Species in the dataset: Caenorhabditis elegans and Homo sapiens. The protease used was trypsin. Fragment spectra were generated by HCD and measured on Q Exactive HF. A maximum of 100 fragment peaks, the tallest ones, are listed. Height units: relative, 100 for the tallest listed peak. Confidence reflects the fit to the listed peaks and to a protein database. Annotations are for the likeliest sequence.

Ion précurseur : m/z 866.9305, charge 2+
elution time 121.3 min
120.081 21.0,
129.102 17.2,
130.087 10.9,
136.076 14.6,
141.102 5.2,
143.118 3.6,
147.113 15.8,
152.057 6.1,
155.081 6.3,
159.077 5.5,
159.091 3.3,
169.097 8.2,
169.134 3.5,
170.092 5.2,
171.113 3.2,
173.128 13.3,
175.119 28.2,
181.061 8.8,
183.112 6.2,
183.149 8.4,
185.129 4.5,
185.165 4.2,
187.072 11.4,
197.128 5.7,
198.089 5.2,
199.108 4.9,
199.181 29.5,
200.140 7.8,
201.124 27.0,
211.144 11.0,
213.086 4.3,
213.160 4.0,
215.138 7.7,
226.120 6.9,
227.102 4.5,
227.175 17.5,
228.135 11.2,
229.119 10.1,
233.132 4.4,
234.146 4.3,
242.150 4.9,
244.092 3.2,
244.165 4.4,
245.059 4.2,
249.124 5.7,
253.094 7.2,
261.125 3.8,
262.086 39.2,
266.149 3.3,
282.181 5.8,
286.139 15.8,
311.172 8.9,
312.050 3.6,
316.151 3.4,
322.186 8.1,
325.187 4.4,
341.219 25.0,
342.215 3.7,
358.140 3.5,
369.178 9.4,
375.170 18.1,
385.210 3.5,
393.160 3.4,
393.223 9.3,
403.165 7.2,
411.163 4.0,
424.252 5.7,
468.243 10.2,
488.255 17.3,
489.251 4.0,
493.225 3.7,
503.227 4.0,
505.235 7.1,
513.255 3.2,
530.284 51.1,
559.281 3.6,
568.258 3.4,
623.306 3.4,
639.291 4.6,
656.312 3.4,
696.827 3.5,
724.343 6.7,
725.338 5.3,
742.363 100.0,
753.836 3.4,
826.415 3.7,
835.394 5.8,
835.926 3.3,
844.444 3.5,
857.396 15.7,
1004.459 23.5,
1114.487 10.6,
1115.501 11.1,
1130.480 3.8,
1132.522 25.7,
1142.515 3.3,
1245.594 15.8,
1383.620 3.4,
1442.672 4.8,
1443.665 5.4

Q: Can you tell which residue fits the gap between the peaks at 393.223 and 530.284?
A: Observed 137.061, residue mass 137.059, matched to histidine (H).

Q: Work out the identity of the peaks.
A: y1 = 175.119; y2 = 322.186; y3 = 393.223; y4 = 530.284; y6 = 742.363; y7 = 857.396; y8 = 1004.459; y9 = 1132.522; y10 = 1245.594; y10(2+) = 623.306; y11(2+) = 696.827; y12(2+) = 753.836; b2 = 227.175; b3 = 341.219; b4 = 488.255; y4-17 = 513.255; y6-17 = 725.338; y9-17 = 1115.501; a2 = 199.181; int IN-28 = 200.140; int DP = 213.086; int IN = 228.135; int LQ = 242.150; int DH = 253.094; int NM(ox) = 262.086; int INM(ox) = 375.170; int NM(ox)LQ = 503.227; imm(F) = 120.081

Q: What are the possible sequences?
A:
1) LINM(ox)LQFDPDHAFR, very high